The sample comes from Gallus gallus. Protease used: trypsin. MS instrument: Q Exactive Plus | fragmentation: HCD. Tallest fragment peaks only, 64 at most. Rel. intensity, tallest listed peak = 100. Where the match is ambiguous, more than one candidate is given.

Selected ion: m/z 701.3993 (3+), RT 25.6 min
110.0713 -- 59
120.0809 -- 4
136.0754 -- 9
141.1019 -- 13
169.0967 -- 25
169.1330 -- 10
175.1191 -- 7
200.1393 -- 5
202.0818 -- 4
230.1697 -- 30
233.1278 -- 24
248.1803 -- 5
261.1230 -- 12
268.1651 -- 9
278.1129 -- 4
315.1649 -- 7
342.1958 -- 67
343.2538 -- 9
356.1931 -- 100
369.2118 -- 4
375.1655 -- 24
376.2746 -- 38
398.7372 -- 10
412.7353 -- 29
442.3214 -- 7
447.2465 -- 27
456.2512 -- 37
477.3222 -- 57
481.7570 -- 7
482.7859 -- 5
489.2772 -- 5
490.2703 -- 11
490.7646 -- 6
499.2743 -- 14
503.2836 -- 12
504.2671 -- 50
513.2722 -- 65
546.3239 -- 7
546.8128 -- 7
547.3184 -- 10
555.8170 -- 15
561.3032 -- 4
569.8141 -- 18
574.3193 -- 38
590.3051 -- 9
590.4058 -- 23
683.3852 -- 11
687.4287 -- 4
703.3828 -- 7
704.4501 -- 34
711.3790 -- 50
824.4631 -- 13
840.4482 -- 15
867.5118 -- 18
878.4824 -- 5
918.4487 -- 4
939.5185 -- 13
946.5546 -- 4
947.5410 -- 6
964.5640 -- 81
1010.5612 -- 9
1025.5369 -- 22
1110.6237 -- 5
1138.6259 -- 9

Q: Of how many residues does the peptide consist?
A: Residue count: 14.

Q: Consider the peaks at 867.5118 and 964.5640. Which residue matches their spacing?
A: Observed difference: 97.0522. Matching residue: proline (P). Residue mass: 97.0528.

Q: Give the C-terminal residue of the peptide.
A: The residue is lysine (K).

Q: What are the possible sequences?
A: [+229.1629]-LC[+57.0215]AHISNIPYNITK[+229.1629], probability 99%

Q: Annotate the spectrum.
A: 376.2746 [y1], 477.3222 [y2], 590.4058 [y3], 704.4501 [y4], 867.5118 [y5], 964.5640 [y6], 482.7859 [y6++], 343.2538 [b1], 503.2836 [b2], 574.3193 [b3], 711.3790 [b4], 356.1931 [b4++], 824.4631 [b5], 412.7353 [b5++], 456.2512 [b6++], 1025.5369 [b7], 513.2722 [b7++], 1138.6259 [b8], 569.8141 [b8++], 687.4287 [y4-NH3], 946.5546 [y6-H2O], 947.5410 [y6-NH3], 447.2465 [b6-H2O++], 504.2671 [b7-H2O++], 561.3032 [b8-NH3++], 546.3239 [a3], 683.3852 [a4], 1110.6237 [a8], 202.0818 [int. SN], 233.1278 [int. PY-CO], 261.1230 [int. PY], 278.1129 [int. YN], 315.1649 [int. ISN], 375.1655 [int. PYN], 110.0713 [immonium H], 136.0754 [immonium Y], 230.1697 [cleaved tag]

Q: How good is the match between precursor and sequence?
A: We calculate m/z 701.3993, so the error is 0.0 ppm.

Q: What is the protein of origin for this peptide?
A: SWAN ribonucleoprotein (Q6XD56), residues 545 to 558; number of other genes with the same peptide: 1.